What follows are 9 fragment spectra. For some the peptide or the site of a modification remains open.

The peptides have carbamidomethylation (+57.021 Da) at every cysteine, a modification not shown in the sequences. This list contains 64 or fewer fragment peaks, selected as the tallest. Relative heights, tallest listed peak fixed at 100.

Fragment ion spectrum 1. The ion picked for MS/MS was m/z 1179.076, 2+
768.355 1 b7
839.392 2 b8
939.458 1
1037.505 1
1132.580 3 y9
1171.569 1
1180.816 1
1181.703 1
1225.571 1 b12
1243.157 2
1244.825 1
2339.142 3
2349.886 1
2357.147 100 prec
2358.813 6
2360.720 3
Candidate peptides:
- ALYEGYAAVTDAPPECFLTLR | uncertain, 60%

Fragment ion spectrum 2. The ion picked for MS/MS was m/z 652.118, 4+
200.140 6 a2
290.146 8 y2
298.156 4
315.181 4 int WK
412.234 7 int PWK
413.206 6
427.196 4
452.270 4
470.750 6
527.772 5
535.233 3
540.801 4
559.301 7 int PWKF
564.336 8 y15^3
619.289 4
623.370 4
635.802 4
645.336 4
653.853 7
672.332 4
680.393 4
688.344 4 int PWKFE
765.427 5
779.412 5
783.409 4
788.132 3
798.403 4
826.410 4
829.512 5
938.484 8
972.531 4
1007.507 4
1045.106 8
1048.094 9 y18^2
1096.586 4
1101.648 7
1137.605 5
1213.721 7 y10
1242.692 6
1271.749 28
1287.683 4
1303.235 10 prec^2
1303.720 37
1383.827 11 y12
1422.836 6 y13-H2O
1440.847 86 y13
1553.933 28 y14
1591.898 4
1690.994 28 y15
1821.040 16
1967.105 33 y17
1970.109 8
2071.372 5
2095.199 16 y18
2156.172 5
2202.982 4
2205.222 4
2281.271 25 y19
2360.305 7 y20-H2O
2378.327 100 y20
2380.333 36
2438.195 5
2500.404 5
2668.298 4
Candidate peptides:
- NLPWKFEHIGIGLLSLLLRDDR | probable, 90%
Protein's organism: Mus musculus; Residues the ladder does not order: N1-L2, F6-E7, I11-G12, L13-D20, D21-R22

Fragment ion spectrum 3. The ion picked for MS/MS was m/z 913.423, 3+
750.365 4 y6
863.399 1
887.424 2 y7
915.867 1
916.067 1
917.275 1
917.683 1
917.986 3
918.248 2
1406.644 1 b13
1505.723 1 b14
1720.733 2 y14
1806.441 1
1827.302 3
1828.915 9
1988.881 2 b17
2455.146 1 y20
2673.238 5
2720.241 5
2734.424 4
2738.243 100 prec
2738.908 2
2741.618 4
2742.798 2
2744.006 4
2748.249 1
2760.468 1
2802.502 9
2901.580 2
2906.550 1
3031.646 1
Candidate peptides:
- (pyro)-QTAHFLLHSPGM(ox)SVCWHPEETFK | probable, 90%
Protein's organism: Mus musculus; Residues the ladder does not order: Q1-A3, H4-S9, P10-S13, C15-W16, P18-K23

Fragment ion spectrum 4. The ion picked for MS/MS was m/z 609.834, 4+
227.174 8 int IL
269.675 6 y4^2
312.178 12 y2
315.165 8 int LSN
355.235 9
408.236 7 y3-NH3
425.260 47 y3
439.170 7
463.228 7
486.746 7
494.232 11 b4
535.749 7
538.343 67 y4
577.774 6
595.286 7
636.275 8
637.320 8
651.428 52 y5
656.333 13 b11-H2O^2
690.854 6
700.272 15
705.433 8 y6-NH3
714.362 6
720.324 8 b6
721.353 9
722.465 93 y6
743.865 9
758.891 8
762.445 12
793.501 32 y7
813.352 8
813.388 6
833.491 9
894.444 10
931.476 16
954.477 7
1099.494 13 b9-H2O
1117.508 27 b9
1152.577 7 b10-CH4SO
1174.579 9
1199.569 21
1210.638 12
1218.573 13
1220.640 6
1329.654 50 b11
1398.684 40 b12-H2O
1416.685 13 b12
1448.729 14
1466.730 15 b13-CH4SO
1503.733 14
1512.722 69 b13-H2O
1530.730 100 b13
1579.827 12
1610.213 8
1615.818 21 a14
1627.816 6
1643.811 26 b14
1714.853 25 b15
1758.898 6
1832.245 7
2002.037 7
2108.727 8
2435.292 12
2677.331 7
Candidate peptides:
- EINHPELHM(ox)VLSNLAAILIHR | secure, 99%
Protein's organism: Mus musculus; Residues the ladder does not order: E1-H4, P5-E6, L7-M9, V10-L11, H20-R21

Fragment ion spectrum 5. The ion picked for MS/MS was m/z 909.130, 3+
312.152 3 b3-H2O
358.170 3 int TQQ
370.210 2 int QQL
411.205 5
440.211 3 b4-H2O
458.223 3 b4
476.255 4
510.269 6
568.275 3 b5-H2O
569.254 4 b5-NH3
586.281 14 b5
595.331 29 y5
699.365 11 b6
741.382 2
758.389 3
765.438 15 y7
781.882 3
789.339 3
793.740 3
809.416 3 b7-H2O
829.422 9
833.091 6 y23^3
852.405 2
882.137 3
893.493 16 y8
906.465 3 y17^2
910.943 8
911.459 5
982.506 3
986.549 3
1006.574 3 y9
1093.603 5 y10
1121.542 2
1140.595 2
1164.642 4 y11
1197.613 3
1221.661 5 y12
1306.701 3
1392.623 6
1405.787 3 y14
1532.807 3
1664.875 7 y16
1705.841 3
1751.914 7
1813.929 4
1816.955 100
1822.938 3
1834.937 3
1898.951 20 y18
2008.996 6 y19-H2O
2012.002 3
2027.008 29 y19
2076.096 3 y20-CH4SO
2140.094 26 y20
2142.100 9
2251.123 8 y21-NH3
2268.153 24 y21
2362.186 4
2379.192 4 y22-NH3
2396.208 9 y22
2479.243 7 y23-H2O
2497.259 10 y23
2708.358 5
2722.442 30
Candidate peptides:
- DITQQLQSM(ox)CVALGASIQGLPSHVR | secure, 99%
Protein's organism: Mus musculus; Residues the ladder does not order: D1-I2, C10-V11, A12-L13, G19-L20, P21-R25

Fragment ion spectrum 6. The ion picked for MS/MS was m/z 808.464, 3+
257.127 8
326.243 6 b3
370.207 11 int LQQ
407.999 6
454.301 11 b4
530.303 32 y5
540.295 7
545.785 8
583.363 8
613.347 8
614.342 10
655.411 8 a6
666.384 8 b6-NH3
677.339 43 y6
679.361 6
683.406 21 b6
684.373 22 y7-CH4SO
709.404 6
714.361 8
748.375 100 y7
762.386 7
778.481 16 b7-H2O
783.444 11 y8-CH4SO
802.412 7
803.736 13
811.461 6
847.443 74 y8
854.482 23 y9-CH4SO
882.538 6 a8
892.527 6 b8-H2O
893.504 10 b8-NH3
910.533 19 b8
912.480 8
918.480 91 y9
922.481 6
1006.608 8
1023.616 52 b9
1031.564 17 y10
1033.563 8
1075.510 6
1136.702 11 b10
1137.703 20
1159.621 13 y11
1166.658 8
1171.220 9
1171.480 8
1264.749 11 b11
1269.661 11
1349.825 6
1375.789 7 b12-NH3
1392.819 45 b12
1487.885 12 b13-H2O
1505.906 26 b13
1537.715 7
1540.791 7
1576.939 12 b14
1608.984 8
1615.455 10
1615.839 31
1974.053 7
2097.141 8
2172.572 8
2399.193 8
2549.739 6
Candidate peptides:
- ILVQQTLNILQQLAVAM(ox)GANIR | secure, 99%
Protein's organism: Mus musculus; Residues the ladder does not order: I1-V3, Q5-T6, L7-N8, G18-R22

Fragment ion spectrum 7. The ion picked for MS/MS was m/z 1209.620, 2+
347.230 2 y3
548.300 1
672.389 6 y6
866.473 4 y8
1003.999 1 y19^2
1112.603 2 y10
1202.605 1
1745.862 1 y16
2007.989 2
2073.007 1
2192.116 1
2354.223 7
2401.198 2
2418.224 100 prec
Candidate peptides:
- NLLAGGFGGM(ox)CLVFVGHPLDTVK | probable, 90%
Protein's organism: Mus musculus; Residues the ladder does not order: N1-A4, G5-F7, G8-V13, F14-V15, G16-H17, P18-D20, T21-K23

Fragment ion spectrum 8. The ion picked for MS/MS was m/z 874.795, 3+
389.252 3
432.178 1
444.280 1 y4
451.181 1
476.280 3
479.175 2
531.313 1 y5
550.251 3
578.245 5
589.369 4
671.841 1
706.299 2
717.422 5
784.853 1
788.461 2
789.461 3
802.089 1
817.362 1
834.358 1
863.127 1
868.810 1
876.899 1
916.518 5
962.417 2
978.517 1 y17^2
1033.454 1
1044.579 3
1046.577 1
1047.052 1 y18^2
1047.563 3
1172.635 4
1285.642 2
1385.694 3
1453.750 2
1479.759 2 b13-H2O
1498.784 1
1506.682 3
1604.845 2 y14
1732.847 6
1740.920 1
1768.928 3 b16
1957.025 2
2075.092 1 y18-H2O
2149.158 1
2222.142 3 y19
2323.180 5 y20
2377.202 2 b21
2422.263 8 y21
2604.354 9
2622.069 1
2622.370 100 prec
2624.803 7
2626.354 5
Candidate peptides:
- TVVTEHTLHQHTISALHWSPTVK | probable, 90%
Protein's organism: Mus musculus; Residues the ladder does not order: T1-V2, T7-H9, Q10-L16, H17-W18, P20-T21, V22-K23

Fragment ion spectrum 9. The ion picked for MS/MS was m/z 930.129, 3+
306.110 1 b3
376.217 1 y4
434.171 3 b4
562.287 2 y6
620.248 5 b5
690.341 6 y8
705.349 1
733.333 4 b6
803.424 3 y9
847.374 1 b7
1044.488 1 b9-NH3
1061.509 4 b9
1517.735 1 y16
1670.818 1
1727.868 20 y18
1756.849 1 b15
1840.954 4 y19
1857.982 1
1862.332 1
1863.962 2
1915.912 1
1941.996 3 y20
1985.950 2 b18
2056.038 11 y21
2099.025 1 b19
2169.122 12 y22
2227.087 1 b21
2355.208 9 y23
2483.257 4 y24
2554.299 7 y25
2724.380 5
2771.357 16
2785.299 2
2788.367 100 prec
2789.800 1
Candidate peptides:
- SM(ox)AQWLNTLPIHNFSGTALGAADTGAK | secure, 99%
Protein's organism: Mus musculus; Residues the ladder does not order: S1-M2, P10-I11, H12-S15, G16-A18, G20-A21, A22-D23, T24-K27

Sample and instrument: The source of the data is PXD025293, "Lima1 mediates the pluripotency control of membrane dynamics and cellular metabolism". The biological material was derived from Mus musculus. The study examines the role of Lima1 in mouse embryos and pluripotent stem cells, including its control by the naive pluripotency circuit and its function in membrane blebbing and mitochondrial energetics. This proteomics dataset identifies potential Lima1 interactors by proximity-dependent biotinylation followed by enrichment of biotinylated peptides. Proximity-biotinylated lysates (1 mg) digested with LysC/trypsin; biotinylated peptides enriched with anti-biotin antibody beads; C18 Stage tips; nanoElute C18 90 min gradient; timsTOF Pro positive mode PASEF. The proteins underwent trypsin digestion. Recorded on timsTOF Pro. Processing: isotope clusters collapsed and converted to charge 1; other peaks left as measured.